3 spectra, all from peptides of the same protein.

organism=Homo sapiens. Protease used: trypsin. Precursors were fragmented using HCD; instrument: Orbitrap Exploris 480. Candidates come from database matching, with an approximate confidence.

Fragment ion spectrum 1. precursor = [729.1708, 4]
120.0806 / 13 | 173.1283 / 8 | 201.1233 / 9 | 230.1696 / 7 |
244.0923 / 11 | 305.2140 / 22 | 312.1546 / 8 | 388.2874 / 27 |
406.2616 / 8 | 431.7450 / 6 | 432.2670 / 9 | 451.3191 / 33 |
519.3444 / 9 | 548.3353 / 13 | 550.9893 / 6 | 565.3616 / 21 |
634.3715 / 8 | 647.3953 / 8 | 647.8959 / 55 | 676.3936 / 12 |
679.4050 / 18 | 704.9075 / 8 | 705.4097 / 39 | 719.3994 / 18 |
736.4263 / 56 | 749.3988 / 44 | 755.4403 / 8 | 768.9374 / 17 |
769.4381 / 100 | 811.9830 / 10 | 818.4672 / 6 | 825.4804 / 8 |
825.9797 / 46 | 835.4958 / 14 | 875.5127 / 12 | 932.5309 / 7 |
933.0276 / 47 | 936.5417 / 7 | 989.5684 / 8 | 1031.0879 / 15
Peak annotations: 451.3191 [y1], 565.3616 [y2], 679.4050 [y3], 736.4263 [y4], 835.4958 [y5], 936.5417 [y6], 406.2616 [b1], 519.3444 [b2], 634.3715 [b3], 749.3988 [b4], 647.8959 [b6^2], 705.4097 [b7^2], 769.4381 [b8^2], 825.9797 [b9^2], 875.5127 [b10^2], 933.0276 [b11^2], 989.5684 [b12^2], 548.3353 [y2-NH3], 719.3994 [y4-NH3], 818.4672 [y5-NH3], 1031.0879 [b13-H2O^2], 173.1283 [int TV-CO], 201.1233 [int TV], 244.0923 [int DQ], 676.3936 [int K[TMTpro]DQ], 305.2140 [tag ion]
Shortlist:
  [TMTpro]-TIDDLK[TMTpro]DQIVDLTVGNNK[TMTpro], probability 0.99

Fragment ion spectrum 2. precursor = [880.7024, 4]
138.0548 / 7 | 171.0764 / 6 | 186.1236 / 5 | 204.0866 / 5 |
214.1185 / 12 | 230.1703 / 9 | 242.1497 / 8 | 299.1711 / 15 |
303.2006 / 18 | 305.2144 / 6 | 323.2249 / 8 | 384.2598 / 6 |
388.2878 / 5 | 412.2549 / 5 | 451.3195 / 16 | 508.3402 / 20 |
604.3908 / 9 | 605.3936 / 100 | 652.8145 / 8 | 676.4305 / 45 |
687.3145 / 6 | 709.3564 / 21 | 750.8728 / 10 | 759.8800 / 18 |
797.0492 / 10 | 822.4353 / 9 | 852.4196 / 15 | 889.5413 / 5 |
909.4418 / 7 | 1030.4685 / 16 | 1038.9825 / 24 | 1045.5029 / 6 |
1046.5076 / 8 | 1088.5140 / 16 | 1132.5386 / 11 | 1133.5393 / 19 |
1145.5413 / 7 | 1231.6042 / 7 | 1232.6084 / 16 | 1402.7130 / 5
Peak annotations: 451.3195 [y1], 508.3402 [y2], 605.3936 [y3], 303.2006 [y3^2], 676.4305 [y4], 889.5413 [y6], 652.8145 [b8^2], 709.3564 [b9^2], 759.8800 [b10^2], 852.4196 [b12^2], 909.4418 [b13^2], 1038.9825 [b16^2], 1088.5140 [b17^2], 1145.5413 [b18^2], 797.0492 [b19^3], 750.8728 [b10-H2O^2], 1030.4685 [b16-NH3^2], 186.1236 [int VN-CO], 214.1185 [int VN], 242.1497 [int QL], 305.2144 [tag ion]
Shortlist:
  NHK[TMTpro]EEM[Oxidation]SQLTGQNSGDVNVEINVAPGK[TMTpro], probability 0.98

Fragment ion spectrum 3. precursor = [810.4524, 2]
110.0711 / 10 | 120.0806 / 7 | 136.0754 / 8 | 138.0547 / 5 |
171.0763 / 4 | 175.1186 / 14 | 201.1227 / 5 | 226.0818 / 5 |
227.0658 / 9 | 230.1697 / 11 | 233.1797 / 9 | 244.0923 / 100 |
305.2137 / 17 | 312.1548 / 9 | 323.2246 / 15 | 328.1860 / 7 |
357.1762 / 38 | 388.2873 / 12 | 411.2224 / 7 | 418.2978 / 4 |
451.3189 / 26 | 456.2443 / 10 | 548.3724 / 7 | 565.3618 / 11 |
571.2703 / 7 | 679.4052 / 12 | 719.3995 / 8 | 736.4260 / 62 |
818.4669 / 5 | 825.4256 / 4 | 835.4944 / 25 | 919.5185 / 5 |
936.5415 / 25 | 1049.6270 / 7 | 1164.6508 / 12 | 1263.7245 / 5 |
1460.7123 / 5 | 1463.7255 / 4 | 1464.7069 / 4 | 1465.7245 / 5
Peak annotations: 451.3189 [y1], 565.3618 [y2], 679.4052 [y3], 736.4260 [y4], 835.4944 [y5], 936.5415 [y6], 1049.6270 [y7], 1164.6508 [y8], 1263.7245 [y9], 244.0923 [b2], 357.1762 [b3], 456.2443 [b4], 571.2703 [b5], 719.3995 [y4-NH3], 818.4669 [y5-NH3], 919.5185 [y6-NH3], 226.0818 [b2-H2O], 227.0658 [b2-NH3], 201.1227 [int TV], 328.1860 [int IVD], 305.2137 [tag ion]
Shortlist:
  DQIVDLTVGNNK[TMTpro], probability 0.99

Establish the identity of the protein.
Keratin, type I cytoskeletal 9 (KRT9, P35527).

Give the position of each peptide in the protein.
TIDDLKDQIVDLTVGNNK (207-224), DQIVDLTVGNNK (213-224), NHKEEMSQLTGQNSGDVNVEINVAPGK (291-317).

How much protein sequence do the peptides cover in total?
Sequence coverage: 45/623 residues, 7%.